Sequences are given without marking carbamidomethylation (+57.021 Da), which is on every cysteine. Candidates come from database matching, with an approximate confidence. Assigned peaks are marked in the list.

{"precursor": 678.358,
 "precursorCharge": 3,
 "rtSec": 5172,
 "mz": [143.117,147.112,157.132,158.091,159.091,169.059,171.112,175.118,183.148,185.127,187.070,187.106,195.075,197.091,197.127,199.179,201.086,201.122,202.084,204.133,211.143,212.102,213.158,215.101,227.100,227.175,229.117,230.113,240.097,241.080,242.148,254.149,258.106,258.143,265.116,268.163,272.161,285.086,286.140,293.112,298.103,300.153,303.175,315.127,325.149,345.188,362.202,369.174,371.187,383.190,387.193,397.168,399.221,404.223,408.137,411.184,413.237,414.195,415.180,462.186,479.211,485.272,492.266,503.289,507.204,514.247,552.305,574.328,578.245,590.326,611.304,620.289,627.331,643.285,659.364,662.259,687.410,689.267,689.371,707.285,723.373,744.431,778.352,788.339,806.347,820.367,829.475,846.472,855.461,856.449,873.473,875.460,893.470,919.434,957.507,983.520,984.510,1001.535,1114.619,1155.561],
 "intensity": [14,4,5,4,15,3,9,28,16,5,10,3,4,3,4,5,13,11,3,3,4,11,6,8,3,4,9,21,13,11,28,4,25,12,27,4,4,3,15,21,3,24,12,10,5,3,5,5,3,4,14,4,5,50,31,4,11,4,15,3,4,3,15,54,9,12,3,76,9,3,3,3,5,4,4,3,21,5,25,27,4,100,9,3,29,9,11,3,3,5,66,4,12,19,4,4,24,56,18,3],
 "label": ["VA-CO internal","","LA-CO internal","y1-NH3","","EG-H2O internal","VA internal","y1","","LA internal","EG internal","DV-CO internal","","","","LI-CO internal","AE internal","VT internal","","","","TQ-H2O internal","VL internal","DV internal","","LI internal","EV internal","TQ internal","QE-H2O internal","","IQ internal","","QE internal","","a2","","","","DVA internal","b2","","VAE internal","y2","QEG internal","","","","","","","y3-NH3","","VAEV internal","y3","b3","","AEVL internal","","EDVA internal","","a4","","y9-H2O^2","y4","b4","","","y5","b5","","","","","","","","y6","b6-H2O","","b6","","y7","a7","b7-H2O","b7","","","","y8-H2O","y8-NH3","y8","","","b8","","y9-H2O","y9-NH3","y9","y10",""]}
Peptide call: YEDVAEVLIQEGLAVTQR - high
Modified residues: none | Theoretical neutral mass: 2032.0477 Da | Share of listed intensity explained: 80% | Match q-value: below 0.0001 | Source protein: TNase-like domain-containing protein (PHATRDRAFT_50440, B7GE46) | Taxon: Phaeodactylum tricornutum | Order not fixed by the main ion series: Y1-E2

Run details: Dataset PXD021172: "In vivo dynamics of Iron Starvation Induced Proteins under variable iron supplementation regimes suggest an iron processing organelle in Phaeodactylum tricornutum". The sample was sourced from Phaeodactylum tricornutum. Experimental condition: material: cells. The sample was digested using trypsin. The data come from Q Exactive Plus.